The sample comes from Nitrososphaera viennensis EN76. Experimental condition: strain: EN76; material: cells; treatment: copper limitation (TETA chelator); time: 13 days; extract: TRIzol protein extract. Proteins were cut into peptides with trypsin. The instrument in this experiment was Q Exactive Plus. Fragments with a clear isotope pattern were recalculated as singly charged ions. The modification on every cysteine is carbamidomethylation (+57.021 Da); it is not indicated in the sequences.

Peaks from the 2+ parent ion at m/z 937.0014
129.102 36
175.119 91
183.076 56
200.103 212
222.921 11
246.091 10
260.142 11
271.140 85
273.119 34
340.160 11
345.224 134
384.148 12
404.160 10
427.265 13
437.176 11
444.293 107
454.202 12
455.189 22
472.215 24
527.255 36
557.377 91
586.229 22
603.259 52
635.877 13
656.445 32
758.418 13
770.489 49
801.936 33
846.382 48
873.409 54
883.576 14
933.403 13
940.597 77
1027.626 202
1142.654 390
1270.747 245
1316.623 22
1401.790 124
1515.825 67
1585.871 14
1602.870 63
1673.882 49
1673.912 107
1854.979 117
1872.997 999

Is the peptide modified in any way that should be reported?
None to report.

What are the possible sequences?
* AQASNMKDSGLNVIVGLR (secure)

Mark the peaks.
{"y1": 175.119, "y3": 345.224, "y4": 444.293, "y5": 557.377, "y6": 656.445, "y7": 770.489, "y8": 883.576, "y9": 940.597, "y10": 1027.626, "y11": 1142.654, "y12": 1270.747, "y12++": 635.877, "y13": 1401.790, "y14": 1515.825, "y14++": 758.418, "y15": 1602.870, "y15++": 801.936, "y16": 1673.912, "b2": 200.103, "b3": 271.140, "b5": 472.215, "b6": 603.259, "b8": 846.382, "b9": 933.403, "b13": 1316.623, "y4-NH3": 427.265, "b2-NH3": 183.076, "b4-H2O": 340.160, "b5-H2O": 454.202, "b5-NH3": 455.189, "b6-NH3": 586.229, "precursor": 1872.997, "int. NM": 246.091, "int. MK": 260.142, "int. ASN": 273.119, "int. ASNM": 404.160}

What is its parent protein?
Ketol-acid reductoisomerase (NADP(+)) (ilvC, A0A060HPS6), residues 32 to 49.

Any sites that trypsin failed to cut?
No cut occurred after K7, so the count is 1.

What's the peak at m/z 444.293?
m/z 444.293 is assigned as y4, that is, the last 4 residues (VGLR), charge 1+.

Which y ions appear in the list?
y1, y3, y4, y5, y6, y7, y8, y9, y10, y11, y12, y13, y14, y15 and y16.